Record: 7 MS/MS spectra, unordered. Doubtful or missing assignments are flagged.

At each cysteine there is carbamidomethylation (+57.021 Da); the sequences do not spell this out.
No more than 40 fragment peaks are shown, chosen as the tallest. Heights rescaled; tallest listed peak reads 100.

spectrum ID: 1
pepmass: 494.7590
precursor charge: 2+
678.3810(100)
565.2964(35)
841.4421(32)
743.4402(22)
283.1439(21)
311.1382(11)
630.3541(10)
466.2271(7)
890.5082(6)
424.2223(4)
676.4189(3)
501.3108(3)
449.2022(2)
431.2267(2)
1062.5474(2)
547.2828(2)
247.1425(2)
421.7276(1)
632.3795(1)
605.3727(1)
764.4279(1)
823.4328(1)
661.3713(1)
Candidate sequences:
- FYIVW(diox)TK (prob. 90%)
Precursor error: -3.2 ppm; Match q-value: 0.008; Residues whose order the peaks leave open: W5-K7
Annotated peaks: 283.1439 [a2]; 311.1382 [b2]; 424.2223 [b3]; 431.2267 [int IVW(diox)]; 449.2022 [y3-NH3]; 466.2271 [y3]; 547.2828 [y4-H2O]; 565.2964 [y4]; 678.3810 [y5]; 823.4328 [y6-H2O]; 841.4421 [y6]

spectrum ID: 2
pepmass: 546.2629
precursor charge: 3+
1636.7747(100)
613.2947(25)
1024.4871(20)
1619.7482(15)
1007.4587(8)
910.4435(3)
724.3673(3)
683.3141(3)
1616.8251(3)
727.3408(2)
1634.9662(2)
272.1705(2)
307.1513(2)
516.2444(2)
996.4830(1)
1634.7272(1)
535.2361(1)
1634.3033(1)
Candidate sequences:
- KHEK(hib)DWNPDEPR (prob. 25%)
- K(hib)HEKDWNPDEPR (prob. 15%)
Too few site-determining ions to place the modification firmly.
Annotated peaks under the best match: 272.1705 [y2]; 307.1513 [y5²⁺]; 516.2444 [y4]; 613.2947 [y5]; 683.3141 [b10²⁺]; 724.3673 [b5]; 727.3408 [y6]; 910.4435 [b6]; 1007.4587 [b7-NH3]; 1024.4871 [b7]; 1636.7747 [prec]

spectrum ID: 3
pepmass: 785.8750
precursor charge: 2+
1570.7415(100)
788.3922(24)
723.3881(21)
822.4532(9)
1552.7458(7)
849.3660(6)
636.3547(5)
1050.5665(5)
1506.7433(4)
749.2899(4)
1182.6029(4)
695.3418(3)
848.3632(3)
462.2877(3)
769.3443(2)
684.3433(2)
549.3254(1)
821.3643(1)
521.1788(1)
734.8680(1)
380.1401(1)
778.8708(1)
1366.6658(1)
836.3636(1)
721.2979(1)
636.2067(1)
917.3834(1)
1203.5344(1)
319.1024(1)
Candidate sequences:
- GM(ox)GGAMDLVSSSK(hib)TK (prob. 85%)
- GMGGAM(ox)DLVSSSK(hib)TK (prob. 5%)
Too few site-determining ions to place the modification firmly.
Precursor error: -1.5 ppm; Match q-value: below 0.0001; Protein match: Succinyl-CoA:3-ketoacid coenzyme A transferase 1, mitochondrial (Oxct1, Q9D0K2); Residues whose order the peaks leave open: G1-M2, A5-M6, K13-K15
Annotated peaks under the best match: 319.1024 [b4]; 462.2877 [y3]; 521.1788 [b6]; 549.3254 [y4]; 636.2067 [b7]; 636.3547 [y5]; 721.2979 [a8]; 723.3881 [y6]; 749.2899 [b8]; 822.4532 [y7]; 848.3632 [b9]; 917.3834 [b10-H2O]; 1050.5665 [y9]; 1366.6658 [y13]; 1570.7415 [prec]

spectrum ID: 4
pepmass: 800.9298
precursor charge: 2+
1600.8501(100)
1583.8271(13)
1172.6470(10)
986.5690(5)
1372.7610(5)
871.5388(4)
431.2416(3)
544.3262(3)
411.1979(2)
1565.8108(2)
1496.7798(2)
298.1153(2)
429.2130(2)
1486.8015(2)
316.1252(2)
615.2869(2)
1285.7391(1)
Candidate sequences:
- NNSLWDK(hib)LIFHK (prob. 90%)
Precursor error: +2.6 ppm; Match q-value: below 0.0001; Protein match: Long-chain-fatty-acid--CoA ligase 1 (Acsl1, P41216); Residues whose order the peaks leave open: K7-L8, F10-K12
Annotated peaks: 298.1153 [b3-H2O]; 316.1252 [b3]; 411.1979 [b4-H2O]; 429.2130 [b4]; 431.2416 [y3]; 544.3262 [y4]; 615.2869 [b5]; 871.5388 [y6]; 986.5690 [y7]; 1172.6470 [y8]; 1285.7391 [y9]; 1372.7610 [y10]; 1486.8015 [y11]; 1600.8501 [prec]

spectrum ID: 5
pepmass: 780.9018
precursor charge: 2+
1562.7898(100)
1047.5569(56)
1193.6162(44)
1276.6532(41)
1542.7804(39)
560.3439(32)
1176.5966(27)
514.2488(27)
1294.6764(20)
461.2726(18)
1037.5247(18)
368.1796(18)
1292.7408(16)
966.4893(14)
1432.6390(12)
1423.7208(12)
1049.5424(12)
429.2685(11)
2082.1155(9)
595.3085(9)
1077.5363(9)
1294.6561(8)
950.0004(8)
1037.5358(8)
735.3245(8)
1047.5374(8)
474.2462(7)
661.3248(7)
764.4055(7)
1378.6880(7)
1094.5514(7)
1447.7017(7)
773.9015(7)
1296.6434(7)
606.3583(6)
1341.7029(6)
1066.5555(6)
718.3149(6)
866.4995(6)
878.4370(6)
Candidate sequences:
- VFK(hib)VYNEAGVTFT (prob. 75%)
Annotated peaks: 368.1796 [y3]; 461.2726 [b3]; 560.3439 [b4]; 595.3085 [y6]; 966.4893 [b7]; 1037.5358 [b8]; 1066.5555 [a9]; 1077.5363 [b9-NH3]; 1094.5514 [b9]; 1176.5966 [b10-NH3]; 1193.6162 [b10]; 1276.6532 [b11-H2O]; 1294.6764 [b11]; 1296.6434 [y11-H2O]; 1423.7208 [b12-H2O]

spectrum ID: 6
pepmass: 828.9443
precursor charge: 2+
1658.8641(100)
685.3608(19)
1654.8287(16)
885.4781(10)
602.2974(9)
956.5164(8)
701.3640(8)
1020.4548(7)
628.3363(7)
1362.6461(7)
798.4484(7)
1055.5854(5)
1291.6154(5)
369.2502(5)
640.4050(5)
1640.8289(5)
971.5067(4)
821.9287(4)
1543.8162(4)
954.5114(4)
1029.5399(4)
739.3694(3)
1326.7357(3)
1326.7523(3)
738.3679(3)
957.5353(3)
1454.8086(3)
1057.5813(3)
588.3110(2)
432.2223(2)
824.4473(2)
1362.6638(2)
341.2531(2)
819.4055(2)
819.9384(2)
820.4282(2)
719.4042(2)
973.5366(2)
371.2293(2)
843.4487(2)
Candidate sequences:
- MAQGK(hib)VASLGPVEQR (prob. 90%)
Precursor error: +4.6 ppm; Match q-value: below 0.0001; Protein match: Protein arginine methyltransferase NDUFAF7, mitochondrial (Ndufaf7, Q9CWG8); Residues whose order the peaks leave open: M1-A2, G4-K5, P11-V12, E13-R15
Annotated peaks: 371.2293 [int GK(hib)V]; 432.2223 [y3]; 602.2974 [b5]; 628.3363 [y5]; 685.3608 [y6]; 701.3640 [b6]; 798.4484 [y7]; 819.9384 [prec-H2O²⁺]; 820.4282 [prec-NH3²⁺]; 885.4781 [y8]; 954.5114 [b9-H2O]; 956.5164 [y9]; 1029.5399 [b10]; 1055.5854 [y10]; 1326.7357 [y12]; 1454.8086 [y13]

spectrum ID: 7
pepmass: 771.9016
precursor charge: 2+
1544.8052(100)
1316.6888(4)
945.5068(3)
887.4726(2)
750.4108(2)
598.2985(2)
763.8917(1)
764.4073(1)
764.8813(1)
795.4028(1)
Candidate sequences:
- ALEHFPMLQK(hib)DK (prob. 20%)
- ALEHFPMLQKDK(hib) (prob. 15%)
Too few site-determining ions to place the modification firmly.
Annotated peaks under the best match: 598.2985 [b5]; 945.5068 [y7]

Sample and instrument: The sample under study is from Mus musculus. Cleavage enzyme: trypsin. The instrument used was timsTOF Pro. Processing: isotope clusters collapsed and converted to charge 1; other peaks left as measured.